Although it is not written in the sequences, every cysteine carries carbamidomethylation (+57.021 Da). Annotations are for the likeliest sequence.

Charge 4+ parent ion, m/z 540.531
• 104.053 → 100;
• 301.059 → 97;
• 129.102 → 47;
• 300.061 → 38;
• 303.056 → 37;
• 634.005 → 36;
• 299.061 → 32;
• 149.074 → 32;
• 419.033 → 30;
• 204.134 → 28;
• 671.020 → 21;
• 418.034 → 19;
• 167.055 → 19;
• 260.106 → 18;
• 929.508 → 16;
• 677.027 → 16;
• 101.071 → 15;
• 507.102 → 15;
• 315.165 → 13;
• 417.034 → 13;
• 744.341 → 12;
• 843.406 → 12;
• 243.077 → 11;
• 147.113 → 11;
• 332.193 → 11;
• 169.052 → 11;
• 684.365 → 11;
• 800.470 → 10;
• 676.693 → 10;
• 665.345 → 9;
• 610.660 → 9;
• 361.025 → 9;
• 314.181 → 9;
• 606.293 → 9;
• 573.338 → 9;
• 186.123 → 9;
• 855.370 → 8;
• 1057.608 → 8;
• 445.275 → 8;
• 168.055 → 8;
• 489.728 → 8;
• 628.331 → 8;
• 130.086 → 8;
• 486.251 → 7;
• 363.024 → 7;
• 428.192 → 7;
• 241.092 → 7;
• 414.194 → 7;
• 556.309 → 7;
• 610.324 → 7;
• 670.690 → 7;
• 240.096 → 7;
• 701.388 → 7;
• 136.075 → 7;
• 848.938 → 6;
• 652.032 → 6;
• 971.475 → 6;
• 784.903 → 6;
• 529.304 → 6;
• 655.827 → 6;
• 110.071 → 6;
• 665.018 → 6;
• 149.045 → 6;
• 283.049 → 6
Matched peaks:
147.113 → y1 +K
204.134 → y2 +G
332.193 → y3 +Q
445.275 → y4 +L
573.338 → y5 +Q
701.388 → y6 +Q
800.470 → y7 +V
929.508 → y8 +E
1057.608 → y9 +K
529.304 → y9(2+)
610.324 → y15(3+)
634.005 → y16(3+) +A
676.693 → y17(3+) +Q
260.106 → b2 +MQ
129.102 → y1-H2O
130.086 → y1-NH3
186.123 → y2-H2O
314.181 → y3-H2O
315.165 → y3-NH3
556.309 → y5-NH3
684.365 → y6-NH3
243.077 → b2-NH3
101.071 → imm(Q)
104.053 → imm(M)
110.071 → imm(H)
136.075 → imm(Y)
610.660 → y15(3+) iso1
677.027 → y17(3+) iso1
Best hit: MQASYREHVKEVQQLQGK, probability 99%
Modifications: none
Elemental formula: C92H151N29O29S
Calculated mass: 2158.0953 Da
Explained intensity: 45%
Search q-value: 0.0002
Source protein: Ribosome-binding protein 1 (RRBP1, Q9P2E9)
Position in protein: 762-779
Taxon: Homo sapiens
Neutral mass: 2158.095 Da

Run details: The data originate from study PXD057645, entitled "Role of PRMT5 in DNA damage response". The sample was sourced from Homo sapiens. Sample conditions: treatment: untreated. The digestion used trypsin. Which instrument and fragmentation? Orbitrap Exploris 240 and HCD.